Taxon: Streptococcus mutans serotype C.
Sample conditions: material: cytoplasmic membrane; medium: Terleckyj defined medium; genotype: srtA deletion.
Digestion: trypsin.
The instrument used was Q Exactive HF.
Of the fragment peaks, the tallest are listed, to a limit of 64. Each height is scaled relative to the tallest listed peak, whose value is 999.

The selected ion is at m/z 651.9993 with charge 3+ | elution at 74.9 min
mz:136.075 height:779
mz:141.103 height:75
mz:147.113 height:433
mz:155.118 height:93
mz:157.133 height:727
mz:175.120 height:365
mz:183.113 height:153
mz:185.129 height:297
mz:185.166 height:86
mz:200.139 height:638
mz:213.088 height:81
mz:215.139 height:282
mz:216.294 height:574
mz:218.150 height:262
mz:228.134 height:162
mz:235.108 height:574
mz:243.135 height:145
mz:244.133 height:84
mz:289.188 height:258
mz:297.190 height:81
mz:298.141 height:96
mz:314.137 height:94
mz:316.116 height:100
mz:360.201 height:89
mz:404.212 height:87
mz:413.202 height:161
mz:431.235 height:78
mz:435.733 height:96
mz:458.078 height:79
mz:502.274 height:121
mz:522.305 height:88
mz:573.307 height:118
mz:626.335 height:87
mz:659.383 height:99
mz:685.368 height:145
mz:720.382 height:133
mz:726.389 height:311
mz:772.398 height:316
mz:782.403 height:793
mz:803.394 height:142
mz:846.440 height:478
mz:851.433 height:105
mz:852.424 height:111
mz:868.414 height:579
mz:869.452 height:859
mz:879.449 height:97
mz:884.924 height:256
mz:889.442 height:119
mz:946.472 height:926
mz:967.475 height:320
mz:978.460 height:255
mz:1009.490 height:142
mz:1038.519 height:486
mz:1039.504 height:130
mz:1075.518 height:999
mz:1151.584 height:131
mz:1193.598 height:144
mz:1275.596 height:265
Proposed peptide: DFKPDTVIAVGGGSALDAAK with a sodium ion in place of a proton (+21.982 Da) (unlocalised) (low)
Measured neutral mass: 1952.976 Da
Fragment matches: 147.11 = y1 | 218.15 = y2 | 289.19 = y3 | 868.41 = y10 | 967.48 = y11 | 1038.52 = y12 | 782.40 = y17++ | 803.39 = b7 | 200.14 = y2-H2O | 235.11 = a2 | 228.13 = internal AVG | 314.14 = internal PDT | 413.20 = internal PDTV